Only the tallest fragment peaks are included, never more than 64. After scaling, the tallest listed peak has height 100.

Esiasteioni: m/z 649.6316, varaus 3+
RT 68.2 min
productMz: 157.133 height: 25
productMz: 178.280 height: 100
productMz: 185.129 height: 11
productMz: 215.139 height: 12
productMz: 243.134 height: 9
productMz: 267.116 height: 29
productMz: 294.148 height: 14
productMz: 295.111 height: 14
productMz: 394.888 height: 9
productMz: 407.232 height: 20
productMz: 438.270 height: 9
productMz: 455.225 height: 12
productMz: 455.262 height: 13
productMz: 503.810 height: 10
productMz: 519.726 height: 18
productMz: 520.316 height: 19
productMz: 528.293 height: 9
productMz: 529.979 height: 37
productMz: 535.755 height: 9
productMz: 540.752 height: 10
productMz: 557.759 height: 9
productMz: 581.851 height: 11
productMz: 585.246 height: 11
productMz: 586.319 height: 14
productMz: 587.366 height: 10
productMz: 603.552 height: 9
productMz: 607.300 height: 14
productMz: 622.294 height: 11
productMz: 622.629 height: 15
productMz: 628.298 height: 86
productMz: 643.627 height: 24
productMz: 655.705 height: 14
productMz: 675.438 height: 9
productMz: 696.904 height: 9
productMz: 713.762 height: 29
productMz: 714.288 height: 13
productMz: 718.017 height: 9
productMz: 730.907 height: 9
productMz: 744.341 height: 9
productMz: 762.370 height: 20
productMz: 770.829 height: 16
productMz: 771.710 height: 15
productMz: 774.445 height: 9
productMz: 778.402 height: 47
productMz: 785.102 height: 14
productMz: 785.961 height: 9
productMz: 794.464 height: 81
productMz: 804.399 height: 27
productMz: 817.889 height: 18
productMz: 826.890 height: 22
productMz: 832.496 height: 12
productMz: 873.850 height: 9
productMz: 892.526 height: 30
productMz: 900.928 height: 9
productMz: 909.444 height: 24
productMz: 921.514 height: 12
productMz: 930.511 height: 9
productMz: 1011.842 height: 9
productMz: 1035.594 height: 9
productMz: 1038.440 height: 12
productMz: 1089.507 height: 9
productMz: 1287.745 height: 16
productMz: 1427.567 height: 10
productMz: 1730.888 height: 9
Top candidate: M[Oxidation]FEEKLDEMEELLM[Oxidation]K
Reliability: high, 99%
Close rivals: none in contention
Molecular formula: C83H135N17O30S3
Calculated mass: 1945.8723 Da
Precursor error: +0.3 ppm
Matched intensity: 38%
Bond coverage: 7 of 14
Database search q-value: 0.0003
Organism: Bacillus subtilis
Residues whose order the peaks leave open: M1-F2, E4-E8, M14-K15
Peak labels: a2+ at 267.116 | y2+ at 294.148 | b2+ at 295.111 | y3+ at 407.232 | y7++ at 455.225 | b8++ at 519.726 | y4+ at 520.316 | b9++ at 585.246 | prec-CH4SO+++ at 628.298 | prec-H2O+++ at 643.627 | b11++ at 714.288 | y12++ at 762.370 | b12++ at 770.829 | y6+ at 778.402 | y13-H2O++ at 817.889 | y13++ at 826.890 | y7+ at 909.444 | b8+ at 1038.440 | y9-CH4SO+ at 1089.507 | b11+ at 1427.567

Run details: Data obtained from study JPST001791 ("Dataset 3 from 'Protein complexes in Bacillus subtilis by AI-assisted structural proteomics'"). Sample organism: Bacillus subtilis subsp. subtilis str. 168. Sample details: strain: 168; material: cells, soluble proteome; treatment: in-cell crosslinking with DSSO; extract: crosslinked peptides enriched by cation exchange and size exclusion chromatography. Enzymatic digestion was performed using trypsin. Run on Orbitrap Fusion Lumos.